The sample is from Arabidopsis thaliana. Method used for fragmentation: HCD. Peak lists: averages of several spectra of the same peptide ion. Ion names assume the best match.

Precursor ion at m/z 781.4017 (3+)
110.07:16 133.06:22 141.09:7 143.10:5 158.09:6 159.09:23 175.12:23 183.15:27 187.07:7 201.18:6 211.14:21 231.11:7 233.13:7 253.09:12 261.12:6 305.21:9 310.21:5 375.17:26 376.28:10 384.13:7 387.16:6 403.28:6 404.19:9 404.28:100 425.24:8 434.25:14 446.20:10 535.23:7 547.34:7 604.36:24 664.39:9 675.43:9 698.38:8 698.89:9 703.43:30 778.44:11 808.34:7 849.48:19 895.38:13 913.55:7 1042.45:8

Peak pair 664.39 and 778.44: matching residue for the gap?
The gap amounts to 114.05; the matching residue is asparagine (N) at residue mass 114.04.

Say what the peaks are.
175.12 -> y1 +R; 404.19 -> y4 +GGD; 535.23 -> y5 +M; 808.34 -> y7 +SW; 895.38 -> y8 +S; 1042.45 -> y9 +F; 404.28 -> b1 +(itraq8)-V; 664.39 -> b3 +PY; 778.44 -> b4 +N; 849.48 -> b5 +A; 158.09 -> y1-NH3; 387.16 -> y4-NH3; 376.28 -> a1; 183.15 -> int(PL-CO); 211.14 -> int(PL); 233.13 -> int(PY-CO); 261.12 -> int(PY); 375.17 -> int(PYN); 446.20 -> int(PYNA); 159.09 -> immonium W; 305.21 -> whole tag

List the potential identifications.
(itraq8)-VPYNAPLIQFSSWMGGDR, very high, 99%